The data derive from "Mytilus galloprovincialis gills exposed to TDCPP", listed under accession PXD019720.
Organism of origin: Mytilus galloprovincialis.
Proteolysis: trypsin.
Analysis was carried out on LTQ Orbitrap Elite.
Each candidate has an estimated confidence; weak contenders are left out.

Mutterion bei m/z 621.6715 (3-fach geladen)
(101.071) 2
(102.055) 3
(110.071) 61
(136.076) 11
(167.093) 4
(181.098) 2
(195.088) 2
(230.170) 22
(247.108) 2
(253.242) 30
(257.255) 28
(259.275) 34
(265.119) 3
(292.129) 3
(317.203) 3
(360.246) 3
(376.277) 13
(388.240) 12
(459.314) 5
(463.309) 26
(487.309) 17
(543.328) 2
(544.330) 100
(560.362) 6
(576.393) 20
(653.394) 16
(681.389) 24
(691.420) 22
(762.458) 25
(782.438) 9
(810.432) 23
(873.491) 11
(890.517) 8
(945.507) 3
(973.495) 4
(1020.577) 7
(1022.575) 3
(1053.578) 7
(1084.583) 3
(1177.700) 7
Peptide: [+229.1629]-SAVGHEYQADLSK[+229.1629] [99%]
Mods: a TMT 6/10/11-plex tag on the N-terminus and a TMT 6/10/11-plex tag on K13
Formula: C76[13C]8H133N19[15N]2O26
Monoisotopic mass: 1861.9940 Da
Backbone bonds with an ion: 12 of 12
Protein match: Cortactin (MGAL_10B060792, A0A8B6BP95)
Protein positions: 196-208
Species: Mytilus galloprovincialis
Matched peaks: Imm-Q 101.071, Imm-E 102.055, Imm-H 110.071, Imm-Y 136.076, internal GH-CO 167.093, internal GH 195.088, intact tag 230.170, internal YQ 292.129, b1+ 317.203, a2+ 360.246, y1+ 376.277, b2+ 388.240, a3+ 459.314, y2+ 463.309, b3+ 487.309, b4+ 544.330, y3+ 576.393, a5+ 653.394, b5+ 681.389, y4+ 691.420, y5+ 762.458, a6+ 782.438, b6+ 810.432, y6-NH3+ 873.491, y6+ 890.517, a7+ 945.507, b7+ 973.495, y7+ 1053.578